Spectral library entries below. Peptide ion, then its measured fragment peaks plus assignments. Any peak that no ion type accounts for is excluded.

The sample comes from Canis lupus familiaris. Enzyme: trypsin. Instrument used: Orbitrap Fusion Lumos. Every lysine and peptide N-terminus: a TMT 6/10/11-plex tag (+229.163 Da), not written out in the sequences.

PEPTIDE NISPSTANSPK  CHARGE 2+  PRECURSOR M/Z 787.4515
230.170 ... 86 whole tag;
316.219 ... 10 a1;
344.213 ... 86 b1;
376.276 ... 23 y1;
429.303 ... 37 a2;
457.298 ... 60 b2;
473.330 ... 100 y2;
516.334 ... 8 a3;
526.321 ... 6 b3-H2O;
542.350 ... 6 y3-H2O;
544.331 ... 70 b3;
560.363 ... 27 y3;
674.405 ... 21 y4;
728.413 ... 6 b5;
745.444 ... 16 y5;
778.451 ... 11 precursor-H2O 2+;
778.942 ... 22 precursor-NH3 2+;
829.465 ... 8 b6;
846.490 ... 11 y6;
900.500 ... 12 b7;
933.531 ... 7 y7;
1013.555 ... 8 y8-NH3;
1014.546 ... 18 b8;
1030.579 ... 57 y8;
1073.585 ... 7 a9;
1101.578 ... 25 b9;
1117.608 ... 29 y9;
1230.694 ... 9 y10
Confidence: 99%

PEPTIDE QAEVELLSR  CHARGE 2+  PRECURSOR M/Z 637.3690
102.055 ... 7 imm E;
158.092 ... 10 y1-NH3;
175.118 ... 29 y1;
230.170 ... 100 whole tag;
245.124 ... 10 y2-NH3;
330.235 ... 12 a1;
358.228 ... 15 b1;
429.266 ... 9 b2;
488.318 ... 25 y4;
558.308 ... 36 b3;
628.367 ... 25 precursor-H2O 2+;
657.375 ... 19 b4;
716.428 ... 14 y6;
758.424 ... 10 a5;
786.419 ... 62 b5;
845.468 ... 10 y7;
899.504 ... 35 b6;
916.510 ... 35 y8;
1012.590 ... 8 b7
Confidence: 99%